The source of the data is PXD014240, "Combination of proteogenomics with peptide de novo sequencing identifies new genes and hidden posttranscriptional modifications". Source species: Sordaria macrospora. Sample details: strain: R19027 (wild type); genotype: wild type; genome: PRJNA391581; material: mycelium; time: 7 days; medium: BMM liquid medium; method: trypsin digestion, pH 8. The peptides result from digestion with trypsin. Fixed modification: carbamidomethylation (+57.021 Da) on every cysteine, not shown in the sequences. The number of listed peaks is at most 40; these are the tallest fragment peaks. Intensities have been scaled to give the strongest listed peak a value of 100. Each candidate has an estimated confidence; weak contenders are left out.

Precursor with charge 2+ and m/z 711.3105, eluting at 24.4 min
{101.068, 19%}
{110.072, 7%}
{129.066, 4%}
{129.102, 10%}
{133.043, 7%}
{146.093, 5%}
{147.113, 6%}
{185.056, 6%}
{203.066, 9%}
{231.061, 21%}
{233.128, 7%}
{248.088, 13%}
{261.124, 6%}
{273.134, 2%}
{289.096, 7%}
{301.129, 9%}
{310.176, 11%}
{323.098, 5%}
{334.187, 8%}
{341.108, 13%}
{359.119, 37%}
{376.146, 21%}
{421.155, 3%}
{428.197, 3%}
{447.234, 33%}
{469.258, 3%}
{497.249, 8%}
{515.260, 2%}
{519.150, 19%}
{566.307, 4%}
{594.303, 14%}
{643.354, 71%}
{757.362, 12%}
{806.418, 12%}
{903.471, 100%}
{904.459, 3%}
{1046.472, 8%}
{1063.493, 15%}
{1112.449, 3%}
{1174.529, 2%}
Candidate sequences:
1. DDQCPYPVHYK, confident, 99%
Chemical formula: C63H88N16O20S
Calculated monoisotopic mass: 1420.6082 Da
Error: -1.2 ppm
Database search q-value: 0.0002
Protein match: AA1-like domain-containing protein (SMACR_04579, A0A8S9A4B2)
Protein positions: 42-52
Measured neutral mass: 1420.606 Da
Identified fragments:
147.113,y1
310.176,y2
447.234,y3
643.354,y5
806.418,y6
903.471,y7
1063.493,y8
231.061,b2
359.119,b3
519.150,b4
1112.449,b9
129.102,y1-H2O
1046.472,y8-NH3
1174.529,y9-NH3
341.108,b3-H2O
203.066,a2
233.128,internal PY-CO
261.124,internal PY
273.134,internal HY-CO
289.096,internal QC
301.129,internal HY
334.187,internal PVH
421.155,internal CPY
497.249,internal YPVH
594.303,internal PYPVH
757.362,internal PYPVHY
110.072,imm(H)
133.043,imm(C(cam))